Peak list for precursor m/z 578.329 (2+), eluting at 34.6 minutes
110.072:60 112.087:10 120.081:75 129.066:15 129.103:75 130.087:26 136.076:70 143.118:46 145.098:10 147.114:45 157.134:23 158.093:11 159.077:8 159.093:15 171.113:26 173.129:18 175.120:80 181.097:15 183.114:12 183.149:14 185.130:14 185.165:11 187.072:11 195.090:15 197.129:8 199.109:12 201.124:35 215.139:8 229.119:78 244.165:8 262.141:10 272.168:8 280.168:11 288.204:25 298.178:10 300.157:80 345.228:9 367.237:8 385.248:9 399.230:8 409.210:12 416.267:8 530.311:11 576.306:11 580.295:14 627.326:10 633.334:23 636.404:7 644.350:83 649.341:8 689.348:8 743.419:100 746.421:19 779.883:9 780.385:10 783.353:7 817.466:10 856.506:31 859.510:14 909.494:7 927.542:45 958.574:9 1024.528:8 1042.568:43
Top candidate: IDALVNNAGLR (low) / IDALVNNAGIR (low)
Neutral mass: 1154.643 Da
Interpreted peaks, assuming the first:
110.072 60 ?
112.087 10 R-NH3 immonium
120.081 75 ?
129.066 15 int(AG)
129.103 75 ?
130.087 26 ?
136.076 70 ?
143.118 46 int(GL-CO)
145.098 10 ?
147.114 45 ?
157.134 23 int(AL-CO)
158.093 11 y1-NH3+
159.077 8 int(DA-CO)
159.093 15 ?
171.113 26 int(GL)
173.129 18 ?
175.120 80 y1+
181.097 15 ?
183.114 12 ?
183.149 14 ?
185.130 14 int(AL)
185.165 11 ?
187.072 11 int(DA)
195.090 15 ?
197.129 8 ?
199.109 12 ?
201.124 35 a2+
215.139 8 ?
229.119 78 b2+
244.165 8 ?
262.141 10 ?
272.168 8 ?
280.168 11 ?
288.204 25 y2+
298.178 10 ?
300.157 80 b3+
345.228 9 y3+
367.237 8 ?
385.248 9 ?
399.230 8 ?
409.210 12 ?
416.267 8 y4+
530.311 11 y5+
576.306 11 ?
580.295 14 ?
627.326 10 y6-NH3+
633.334 23 ?
636.404 7 ?
644.350 83 y6+
649.341 8 ?
689.348 8 ?
743.419 100 y7+
746.421 19 ?
779.883 9 ?
780.385 10 ?
783.353 7 ?
817.466 10 ?
856.506 31 y8+
859.510 14 ?
909.494 7 ?
927.542 45 y9+
958.574 9 ?
1024.528 8 ?
1042.568 43 y10+

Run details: Proteins were proteolysed with trypsin. Note that fragmentation was by HCD.